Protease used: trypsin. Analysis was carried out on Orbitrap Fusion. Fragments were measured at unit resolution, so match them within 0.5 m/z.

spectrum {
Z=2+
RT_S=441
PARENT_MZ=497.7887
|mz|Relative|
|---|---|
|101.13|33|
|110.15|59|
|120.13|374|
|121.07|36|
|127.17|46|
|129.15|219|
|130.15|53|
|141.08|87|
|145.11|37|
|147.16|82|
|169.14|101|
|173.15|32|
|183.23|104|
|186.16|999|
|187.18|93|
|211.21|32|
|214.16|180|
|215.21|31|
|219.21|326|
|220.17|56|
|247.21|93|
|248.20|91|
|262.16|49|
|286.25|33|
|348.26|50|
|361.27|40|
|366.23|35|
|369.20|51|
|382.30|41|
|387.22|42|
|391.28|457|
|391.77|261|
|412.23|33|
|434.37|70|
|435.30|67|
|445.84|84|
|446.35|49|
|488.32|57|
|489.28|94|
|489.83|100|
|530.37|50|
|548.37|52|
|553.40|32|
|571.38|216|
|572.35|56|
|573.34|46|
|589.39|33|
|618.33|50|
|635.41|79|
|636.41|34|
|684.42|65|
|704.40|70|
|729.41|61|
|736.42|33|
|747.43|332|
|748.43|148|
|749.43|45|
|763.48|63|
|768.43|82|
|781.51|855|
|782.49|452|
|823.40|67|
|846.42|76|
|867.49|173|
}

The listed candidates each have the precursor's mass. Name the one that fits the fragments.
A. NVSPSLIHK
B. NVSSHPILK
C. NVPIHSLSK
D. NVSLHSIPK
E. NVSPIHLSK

Answer: C

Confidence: 0.99
Assigned peaks: a2 at 186.16, y7 at 781.51, y7²⁺ at 391.28, y7 M+1 at 782.49, y1-H2O at 129.15, y5 at 571.38, b2 at 214.16, y1 at 147.16, y4 at 434.37, y6 at 684.42, y7-H2O at 763.48, immonium H at 110.15, y5 M+1 at 572.35, y5-H2O at 553.40